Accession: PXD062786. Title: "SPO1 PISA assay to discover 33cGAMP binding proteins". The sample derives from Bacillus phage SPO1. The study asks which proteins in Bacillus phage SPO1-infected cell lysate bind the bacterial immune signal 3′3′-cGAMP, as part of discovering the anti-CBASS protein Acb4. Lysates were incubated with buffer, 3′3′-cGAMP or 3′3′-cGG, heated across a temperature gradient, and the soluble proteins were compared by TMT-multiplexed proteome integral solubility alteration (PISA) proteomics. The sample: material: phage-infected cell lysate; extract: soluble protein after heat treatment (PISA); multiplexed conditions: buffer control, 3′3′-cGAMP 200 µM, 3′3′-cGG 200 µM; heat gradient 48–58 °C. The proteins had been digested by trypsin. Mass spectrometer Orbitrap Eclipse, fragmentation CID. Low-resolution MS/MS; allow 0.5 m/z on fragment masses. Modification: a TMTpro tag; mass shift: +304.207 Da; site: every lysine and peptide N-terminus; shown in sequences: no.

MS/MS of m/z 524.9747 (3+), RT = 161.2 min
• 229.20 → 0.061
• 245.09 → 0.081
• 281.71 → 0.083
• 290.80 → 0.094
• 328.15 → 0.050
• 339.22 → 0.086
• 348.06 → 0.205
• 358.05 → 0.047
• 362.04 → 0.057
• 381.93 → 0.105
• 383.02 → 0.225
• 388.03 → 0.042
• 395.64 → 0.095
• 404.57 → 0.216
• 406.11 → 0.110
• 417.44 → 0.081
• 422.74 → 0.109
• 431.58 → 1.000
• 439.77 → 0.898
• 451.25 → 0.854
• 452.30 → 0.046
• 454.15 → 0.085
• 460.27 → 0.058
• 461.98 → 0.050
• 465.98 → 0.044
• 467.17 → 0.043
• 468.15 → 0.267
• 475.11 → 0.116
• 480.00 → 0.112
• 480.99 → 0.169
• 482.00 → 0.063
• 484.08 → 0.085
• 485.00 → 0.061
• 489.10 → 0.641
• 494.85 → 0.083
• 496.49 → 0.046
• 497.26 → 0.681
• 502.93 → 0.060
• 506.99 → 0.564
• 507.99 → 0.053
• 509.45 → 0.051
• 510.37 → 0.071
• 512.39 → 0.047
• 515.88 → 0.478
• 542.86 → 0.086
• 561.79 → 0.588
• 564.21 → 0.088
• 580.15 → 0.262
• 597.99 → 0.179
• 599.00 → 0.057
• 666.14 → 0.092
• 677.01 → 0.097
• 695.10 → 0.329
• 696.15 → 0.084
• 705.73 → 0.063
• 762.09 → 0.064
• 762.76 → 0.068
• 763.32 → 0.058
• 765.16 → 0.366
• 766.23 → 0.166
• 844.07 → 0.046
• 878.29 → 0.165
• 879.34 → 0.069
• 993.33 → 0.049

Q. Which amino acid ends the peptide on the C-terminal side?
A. Lysine, symbol K.

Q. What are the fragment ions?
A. 451.25 -> y1 +K; 580.15 -> y2 +E; 290.80 -> y2²⁺; 695.10 -> y3 +D; 348.06 -> y3²⁺; 404.57 -> y4²⁺ +L; 454.15 -> y5²⁺ +V; 666.14 -> b3 +VFD; 765.16 -> b4 +V; 383.02 -> b4²⁺; 878.29 -> b5 +L; 439.77 -> b5²⁺; 993.33 -> b6 +D; 497.26 -> b6²⁺; 561.79 -> b7²⁺ +E; 395.64 -> y4-H2O²⁺; 452.30 -> y1 M+1; 696.15 -> y3 M+1; 766.23 -> b4 M+1; 879.34 -> b5 M+1

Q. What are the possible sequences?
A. VFDVLDEK
Posterior probability: 99%